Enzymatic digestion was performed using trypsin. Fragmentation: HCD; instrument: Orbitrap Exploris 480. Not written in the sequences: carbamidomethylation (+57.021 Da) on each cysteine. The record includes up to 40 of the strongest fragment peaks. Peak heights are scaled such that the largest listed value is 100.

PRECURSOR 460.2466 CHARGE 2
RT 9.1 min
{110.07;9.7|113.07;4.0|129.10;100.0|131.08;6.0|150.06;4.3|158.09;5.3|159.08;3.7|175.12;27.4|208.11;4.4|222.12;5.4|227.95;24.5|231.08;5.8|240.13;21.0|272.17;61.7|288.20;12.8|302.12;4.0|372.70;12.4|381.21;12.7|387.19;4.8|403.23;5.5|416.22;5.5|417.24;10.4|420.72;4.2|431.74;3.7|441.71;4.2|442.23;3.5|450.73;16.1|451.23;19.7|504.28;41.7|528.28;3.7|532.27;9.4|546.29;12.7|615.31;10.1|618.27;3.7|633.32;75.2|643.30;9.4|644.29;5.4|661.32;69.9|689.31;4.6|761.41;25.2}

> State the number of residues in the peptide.
Number of residues: 8.

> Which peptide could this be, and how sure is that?
GTKESLER, probability 99%

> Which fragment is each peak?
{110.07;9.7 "n/a"|113.07;4.0 "n/a"|129.10;100.0 "n/a"|131.08;6.0 "a2"|150.06;4.3 "n/a"|158.09;5.3 "y1-NH3"|159.08;3.7 "b2"|175.12;27.4 "y1"|208.11;4.4 "n/a"|222.12;5.4 "n/a"|227.95;24.5 "n/a"|231.08;5.8 "n/a"|240.13;21.0 "n/a"|272.17;61.7 "n/a"|288.20;12.8 "n/a"|302.12;4.0 "n/a"|372.70;12.4 "y6-NH3^2"|381.21;12.7 "y6^2"|387.19;4.8 "n/a"|403.23;5.5 "n/a"|416.22;5.5 "b4"|417.24;10.4 "y3"|420.72;4.2 "n/a"|431.74;3.7 "y7^2"|441.71;4.2 "n/a"|442.23;3.5 "n/a"|450.73;16.1 "n/a"|451.23;19.7 "n/a"|504.28;41.7 "y4"|528.28;3.7 "n/a"|532.27;9.4 "n/a"|546.29;12.7 "n/a"|615.31;10.1 "y5-H2O"|618.27;3.7 "n/a"|633.32;75.2 "y5"|643.30;9.4 "n/a"|644.29;5.4 "n/a"|661.32;69.9 "n/a"|689.31;4.6 "n/a"|761.41;25.2 "y6"}

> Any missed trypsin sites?
1, namely after K3.

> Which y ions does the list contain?
y1, y3, y4, y5, y6 and y7.

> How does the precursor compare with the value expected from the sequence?
m/z calculated: 460.2458. Resulting error: +1.7 ppm.